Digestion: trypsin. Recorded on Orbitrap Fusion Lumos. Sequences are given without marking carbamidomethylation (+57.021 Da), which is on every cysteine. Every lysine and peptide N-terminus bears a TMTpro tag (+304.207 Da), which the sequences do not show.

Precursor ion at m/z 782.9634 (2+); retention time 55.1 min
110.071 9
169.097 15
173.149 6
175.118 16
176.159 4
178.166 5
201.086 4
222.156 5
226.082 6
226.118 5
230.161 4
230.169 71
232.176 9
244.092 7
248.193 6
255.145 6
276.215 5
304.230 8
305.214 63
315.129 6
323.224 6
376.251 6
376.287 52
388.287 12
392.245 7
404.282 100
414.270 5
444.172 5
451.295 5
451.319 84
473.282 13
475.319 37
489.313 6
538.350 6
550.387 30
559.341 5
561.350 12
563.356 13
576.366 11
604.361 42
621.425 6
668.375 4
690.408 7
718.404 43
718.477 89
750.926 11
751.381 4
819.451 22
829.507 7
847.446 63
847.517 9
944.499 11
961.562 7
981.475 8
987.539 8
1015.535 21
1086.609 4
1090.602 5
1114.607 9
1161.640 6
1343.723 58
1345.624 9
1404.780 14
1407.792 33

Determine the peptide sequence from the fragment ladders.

Charge 2+ and m/z 782.9634 put the neutral mass of the precursor at 1563.912 Da.

y ions, from the C-terminus, starting at water plus a proton (19.018):
y1 451.319: +432.301 = K(+304.21)
y2 550.387: +99.068 = V
y3 621.425: +71.038 = A
y4 718.477: +97.052 = P
y5 847.517: +129.040 = E
y6 961.562: +114.045 = N
y7 1090.602: +129.040 = E
y8 1161.640: +71.038 = A
Remainder from the last y ion to MH+: 403.28 = V with the terminal +304.21

b fragments, read from the N-terminus, starting with one proton (1.007):
b1 404.282: +403.275 = V with the terminal +304.21
b2 475.319: +71.037 = A
b3 604.361: +129.042 = E
b4 718.404: +114.043 = N
b5 847.446: +129.042 = E
b6 944.499: +97.053 = P
b7 1015.535: +71.036 = A
b8 1114.607: +99.072 = V
Remainder from the last b ion to MH+ minus water: 432.30 = K(+304.21)

Match: VAENEPAVK, calculated mass 1563.912 Da.

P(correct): 99%
Assigned peaks:
mz,ion
169.097,int PA
201.086,int AE
226.082,int EN-H2O
244.092,int EN
305.214,tag ion
315.129,int AEN
376.287,a1
404.282,b1
444.172,int AENE
451.319,y1
475.319,b2
550.387,y2
576.366,a3
604.361,b3
621.425,y3
690.408,a4
718.404,b4
718.477,y4
819.451,a5
829.507,y5-H2O
847.446,b5
847.517,y5
944.499,b6
961.562,y6
987.539,a7
1015.535,b7
1086.609,a8
1090.602,y7
1114.607,b8
1161.640,y8